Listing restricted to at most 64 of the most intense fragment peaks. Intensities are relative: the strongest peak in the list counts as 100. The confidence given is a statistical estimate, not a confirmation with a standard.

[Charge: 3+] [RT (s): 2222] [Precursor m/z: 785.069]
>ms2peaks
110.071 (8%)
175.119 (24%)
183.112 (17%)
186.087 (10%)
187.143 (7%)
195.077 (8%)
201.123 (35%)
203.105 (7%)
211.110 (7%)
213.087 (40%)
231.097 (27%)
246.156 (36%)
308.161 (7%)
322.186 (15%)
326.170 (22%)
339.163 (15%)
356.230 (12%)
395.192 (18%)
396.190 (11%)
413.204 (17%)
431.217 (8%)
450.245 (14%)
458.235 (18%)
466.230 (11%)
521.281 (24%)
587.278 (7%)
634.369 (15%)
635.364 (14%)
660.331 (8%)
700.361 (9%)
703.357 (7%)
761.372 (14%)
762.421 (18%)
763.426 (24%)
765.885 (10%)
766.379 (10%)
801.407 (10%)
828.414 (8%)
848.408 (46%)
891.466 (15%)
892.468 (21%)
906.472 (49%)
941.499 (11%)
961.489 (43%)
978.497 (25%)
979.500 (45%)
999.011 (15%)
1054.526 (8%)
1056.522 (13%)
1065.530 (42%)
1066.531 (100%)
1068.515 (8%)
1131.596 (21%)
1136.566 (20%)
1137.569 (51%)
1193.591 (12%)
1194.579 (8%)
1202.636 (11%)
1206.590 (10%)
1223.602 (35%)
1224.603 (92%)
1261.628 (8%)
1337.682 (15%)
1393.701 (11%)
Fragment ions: 175.119 (y1+), 246.156 (y2+), 458.235 (y4+), 587.278 (y5+), 700.361 (y6+), 828.414 (y7+), 941.499 (y8+), 1056.522 (y9+), 1193.591 (y10+), 1393.701 (y12+), 765.885 (y13++), 801.407 (y14++), 906.472 (y16++), 999.011 (y18++), 1054.526 (b19++), 961.489 (y17-H2O++), 211.110 (b2-H2O+), 339.163 (b3-H2O+), 396.190 (b4-H2O+), 201.123 (a2+), 110.071 (Imm-H)
Candidates, best first:
1) EVQGQPLAHSLHDLQLEPDAR (confidence 99%)
Mods: none | Elemental formula: C101H161N31O34 | Intensity explained: 28% | Bonds covered: 14 of 20 | Protein's organism: Bos taurus | Observed mass: 2352.185 Da | Order taken from the database: E1-Q3, G4-Q5, P6-L7, S10-L11, P18-D19
Further peaks fit a co-eluting peptide: ETISASSEQLAQFR, charge 2, m/z 783.89; its peaks: 231.097 (b2+), 322.186 (y2+), 450.245 (y3+), 521.281 (y4+), 634.369 (y5+), 762.421 (y6+), 891.466 (y7+), 978.497 (y8+), 1065.530 (y9+), 1136.566 (y10+), 1223.602 (y11+)

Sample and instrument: Sample species: Bos taurus. Recorded for this sample: strain: Holstein; material: rumen epithelium. Proteins were digested with trypsin. Data were collected with HCD fragmentation on Q Exactive HF.